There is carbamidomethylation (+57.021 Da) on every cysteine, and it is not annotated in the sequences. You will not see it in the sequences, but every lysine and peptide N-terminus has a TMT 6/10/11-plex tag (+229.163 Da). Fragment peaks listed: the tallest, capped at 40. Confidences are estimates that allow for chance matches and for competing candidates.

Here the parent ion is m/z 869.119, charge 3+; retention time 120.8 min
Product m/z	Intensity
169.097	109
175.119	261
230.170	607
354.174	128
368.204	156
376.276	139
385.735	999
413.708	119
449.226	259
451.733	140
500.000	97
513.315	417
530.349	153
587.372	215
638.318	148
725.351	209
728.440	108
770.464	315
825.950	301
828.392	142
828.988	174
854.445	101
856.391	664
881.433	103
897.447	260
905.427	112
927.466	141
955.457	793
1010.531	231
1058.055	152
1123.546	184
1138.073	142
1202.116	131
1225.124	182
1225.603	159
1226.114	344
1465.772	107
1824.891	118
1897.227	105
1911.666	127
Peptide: TCFSMVPAVQQELDTRPQLR
Probability correct: 0.99
Modifications: only the fixed ones; Formula: C109[13C]4H186N31[15N]O34S2; Share of listed intensity explained: 61%; Cleavages seen: 10 of 19; Residues whose order the peaks leave open: P7-A8, V9-D14, T15-R16, P17-L19
Peak labels:
mz,ion
169.097,PA internal
175.119,y1
230.170,whole tag
385.735,y6++
513.315,y4
638.318,b3
725.351,b4
770.464,y6
825.950,y14++
828.392,a5
856.391,b5
927.466,a6
955.457,b6
1058.055,y18++
1123.546,b8
1138.073,y19++
1465.772,y12-NH3
Looks chimeric with: HIDCAAIYGNETEIGEALKENVGPGK, 4+, precursor 868.96. Ions: y1 376.276, y3 530.349, y4 587.372, b6 897.447, b7 1010.531

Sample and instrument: Source species: Felis catus. Sample details: material: kidney medulla. The protein sample was treated with trypsin for digestion. Analysis was carried out on Orbitrap Fusion Lumos.